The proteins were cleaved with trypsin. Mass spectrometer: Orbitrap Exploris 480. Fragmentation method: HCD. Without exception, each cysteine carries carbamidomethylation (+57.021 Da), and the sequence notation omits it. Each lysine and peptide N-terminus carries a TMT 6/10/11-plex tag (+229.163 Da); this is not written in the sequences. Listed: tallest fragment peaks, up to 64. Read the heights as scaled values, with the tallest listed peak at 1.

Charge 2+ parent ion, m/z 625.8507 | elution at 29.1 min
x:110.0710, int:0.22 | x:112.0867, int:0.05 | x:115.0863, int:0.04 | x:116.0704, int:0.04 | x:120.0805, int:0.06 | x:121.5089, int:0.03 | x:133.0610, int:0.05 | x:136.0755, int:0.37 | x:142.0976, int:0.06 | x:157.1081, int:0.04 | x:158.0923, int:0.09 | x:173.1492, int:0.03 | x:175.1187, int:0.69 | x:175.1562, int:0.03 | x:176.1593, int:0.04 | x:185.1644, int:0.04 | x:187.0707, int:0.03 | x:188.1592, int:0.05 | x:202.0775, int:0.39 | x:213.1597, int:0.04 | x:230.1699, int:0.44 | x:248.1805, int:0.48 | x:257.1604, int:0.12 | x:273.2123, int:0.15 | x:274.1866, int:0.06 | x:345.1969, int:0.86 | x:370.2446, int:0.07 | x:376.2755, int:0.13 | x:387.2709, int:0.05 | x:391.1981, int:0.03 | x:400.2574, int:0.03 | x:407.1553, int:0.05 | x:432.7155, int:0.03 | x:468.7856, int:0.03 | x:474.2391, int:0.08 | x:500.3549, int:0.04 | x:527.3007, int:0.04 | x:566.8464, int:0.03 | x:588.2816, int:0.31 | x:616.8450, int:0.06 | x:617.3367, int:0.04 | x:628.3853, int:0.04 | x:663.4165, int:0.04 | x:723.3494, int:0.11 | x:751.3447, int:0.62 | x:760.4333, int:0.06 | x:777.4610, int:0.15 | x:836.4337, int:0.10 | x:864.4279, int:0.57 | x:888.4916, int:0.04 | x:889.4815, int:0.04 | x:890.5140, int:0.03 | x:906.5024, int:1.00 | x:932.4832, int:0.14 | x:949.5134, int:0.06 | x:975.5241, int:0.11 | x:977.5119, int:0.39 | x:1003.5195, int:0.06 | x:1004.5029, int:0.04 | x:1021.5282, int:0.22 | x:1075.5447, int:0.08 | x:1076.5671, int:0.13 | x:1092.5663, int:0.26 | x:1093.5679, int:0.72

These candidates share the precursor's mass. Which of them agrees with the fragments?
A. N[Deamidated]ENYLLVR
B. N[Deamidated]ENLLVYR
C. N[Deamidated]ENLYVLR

A.

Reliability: 99%
Annotation: 112.0867 immonium R-17; 136.0755 immonium Y; 157.1081 y1-18; 158.0923 y1-17; 175.1187 y1; 185.1644 internal-LV-28; 213.1597 internal-LV; 230.1699 intact tag; 257.1604 y2-17; 274.1866 y2; 345.1969 b1; 370.2446 y3-17; 387.2709 y3; 391.1981 internal-NYL; 407.1553 internal-ENY; 474.2391 b2; 500.3549 y4; 588.2816 b3; 616.8450 prec-18^2; 617.3367 prec-17^2; 663.4165 y5; 723.3494 a4; 751.3447 b4; 760.4333 y6-17; 777.4610 y6; 836.4337 a5; 864.4279 b5; 888.4916 y7-18; 889.4815 y7-17; 906.5024 y7; 949.5134 a6; 977.5119 b6